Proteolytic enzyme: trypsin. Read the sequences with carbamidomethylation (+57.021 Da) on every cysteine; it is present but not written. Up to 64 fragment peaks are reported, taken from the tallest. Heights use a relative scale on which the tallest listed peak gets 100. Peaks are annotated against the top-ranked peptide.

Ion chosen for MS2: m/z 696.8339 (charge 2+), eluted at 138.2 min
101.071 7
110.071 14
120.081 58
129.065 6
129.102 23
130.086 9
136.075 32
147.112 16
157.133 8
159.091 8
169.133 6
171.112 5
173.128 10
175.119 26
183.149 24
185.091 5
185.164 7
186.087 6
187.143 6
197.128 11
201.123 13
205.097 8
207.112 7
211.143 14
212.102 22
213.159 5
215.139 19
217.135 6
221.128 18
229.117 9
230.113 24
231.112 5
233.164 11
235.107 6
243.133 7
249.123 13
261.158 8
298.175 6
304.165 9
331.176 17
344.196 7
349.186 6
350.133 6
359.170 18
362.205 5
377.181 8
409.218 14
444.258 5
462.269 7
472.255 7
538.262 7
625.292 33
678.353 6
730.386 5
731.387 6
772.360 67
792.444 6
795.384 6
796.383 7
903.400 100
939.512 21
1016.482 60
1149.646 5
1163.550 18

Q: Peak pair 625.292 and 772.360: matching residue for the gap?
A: The gap amounts to 147.068; the matching residue is phenylalanine (F) at residue mass 147.068.

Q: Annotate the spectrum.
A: 175.12: y1 +R; 409.22: y3 +YA; 538.26: y4 +E; 625.29: y5 +S; 772.36: y6 +F; 903.40: y7 +M; 1016.48: y8 +L; 1163.55: y9 +F; 129.07: b2 +GA; 230.11: b3 +T; 377.18: b4 +F; 212.10: b3-H2O; 359.17: b4-H2O; 472.26: b5-H2O; 101.07: a2; 349.19: a4; 207.11: internal-FS-CO; 221.13: internal-TF-CO; 231.11: internal-TF-H2O; 233.16: internal-FL-CO; 235.11: internal-FS; 249.12: internal-TF; 261.16: internal-FL; 344.20: internal-TFL-H2O; 362.21: internal-TFL; 120.08: immonium F; 136.08: immonium Y

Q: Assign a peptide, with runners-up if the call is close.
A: {"GATFLMFSEYAR": "secure, 99%"}